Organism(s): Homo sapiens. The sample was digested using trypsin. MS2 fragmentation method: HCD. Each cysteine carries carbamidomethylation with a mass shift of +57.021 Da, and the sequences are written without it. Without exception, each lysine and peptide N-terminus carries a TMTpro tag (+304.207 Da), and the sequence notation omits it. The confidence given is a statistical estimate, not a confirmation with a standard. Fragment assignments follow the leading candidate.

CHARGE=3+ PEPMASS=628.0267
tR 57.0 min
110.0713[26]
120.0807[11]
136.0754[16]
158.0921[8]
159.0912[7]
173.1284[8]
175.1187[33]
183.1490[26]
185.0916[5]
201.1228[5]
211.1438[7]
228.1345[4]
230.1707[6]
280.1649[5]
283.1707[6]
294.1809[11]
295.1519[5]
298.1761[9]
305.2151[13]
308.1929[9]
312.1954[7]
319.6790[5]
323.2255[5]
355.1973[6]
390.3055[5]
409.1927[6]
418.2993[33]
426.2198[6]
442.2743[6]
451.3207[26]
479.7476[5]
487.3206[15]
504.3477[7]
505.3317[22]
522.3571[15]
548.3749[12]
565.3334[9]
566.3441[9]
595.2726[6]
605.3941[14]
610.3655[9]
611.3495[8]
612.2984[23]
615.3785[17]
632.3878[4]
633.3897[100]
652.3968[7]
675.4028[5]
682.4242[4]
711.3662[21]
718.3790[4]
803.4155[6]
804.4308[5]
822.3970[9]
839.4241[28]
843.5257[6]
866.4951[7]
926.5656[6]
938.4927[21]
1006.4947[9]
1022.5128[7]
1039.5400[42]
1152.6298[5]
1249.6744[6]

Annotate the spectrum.
175.1187 y1 +R, 426.2198 y3 +NH, 612.2984 y4 +W, 711.3662 y5 +V, 839.4241 y6 +Q, 938.4927 y7 +V, 1039.5400 y8 +T, 1152.6298 y9 +I, 1249.6744 y10 +P, 418.2993 b1 +L, 505.3317 b2 +S, 633.3897 b3 +Q, 843.5257 b5 +PI, 158.0921 y1-NH3, 295.1519 y2-NH3, 409.1927 y3-NH3, 595.2726 y4-NH3, 822.3970 y6-NH3, 1022.5128 y8-NH3, 487.3206 b2-H2O, 615.3785 b3-H2O, 926.5656 b6-H2O, 390.3055 a1, 605.3941 a3, 173.1284 TV-CO internal, 183.1490 PI-CO internal, 201.1228 TV internal, 211.1438 PI internal, 228.1345 VQ internal, 110.0713 imm H, 159.0912 imm W, 305.2151 cleaved tag

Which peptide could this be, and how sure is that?
LSQPITVQVWNHR, probability 99%